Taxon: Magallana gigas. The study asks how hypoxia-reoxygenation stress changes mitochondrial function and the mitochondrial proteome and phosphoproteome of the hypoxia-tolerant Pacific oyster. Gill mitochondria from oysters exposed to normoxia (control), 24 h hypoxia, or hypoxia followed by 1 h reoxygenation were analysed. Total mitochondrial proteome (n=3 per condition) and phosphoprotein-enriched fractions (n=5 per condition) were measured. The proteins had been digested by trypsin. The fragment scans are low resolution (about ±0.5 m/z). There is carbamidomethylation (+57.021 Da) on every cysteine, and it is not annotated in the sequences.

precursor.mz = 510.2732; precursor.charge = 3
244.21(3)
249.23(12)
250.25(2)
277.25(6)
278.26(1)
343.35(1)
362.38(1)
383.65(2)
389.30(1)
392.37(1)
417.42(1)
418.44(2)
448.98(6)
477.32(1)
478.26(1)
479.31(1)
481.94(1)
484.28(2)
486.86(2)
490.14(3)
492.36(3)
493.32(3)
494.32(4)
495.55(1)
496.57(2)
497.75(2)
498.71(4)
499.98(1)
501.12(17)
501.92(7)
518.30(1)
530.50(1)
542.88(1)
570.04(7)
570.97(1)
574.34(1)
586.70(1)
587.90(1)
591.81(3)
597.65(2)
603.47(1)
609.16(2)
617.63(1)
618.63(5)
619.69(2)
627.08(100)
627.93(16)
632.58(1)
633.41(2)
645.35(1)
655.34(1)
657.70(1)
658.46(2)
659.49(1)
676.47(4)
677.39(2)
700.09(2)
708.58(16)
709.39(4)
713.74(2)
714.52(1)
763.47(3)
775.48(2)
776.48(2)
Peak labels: 448.98 y7(2+), 570.04 y9(2+) +EI, 627.08 y10(2+) +N, 708.58 y11(2+) +Y, 277.25 b2 +LY, 501.12 y4-NH3, 249.23 a2, 501.92 y4-NH3 isotope
Leading candidate: LYNEIIQHETLR
Certainty: very strong, 98%
Elemental formula: C68H109N19O21; Calculated monoisotopic mass: 1527.8045 Da; Precursor neutral mass: 1527.798 Da; Order taken from the database: E4-I5, I6-R12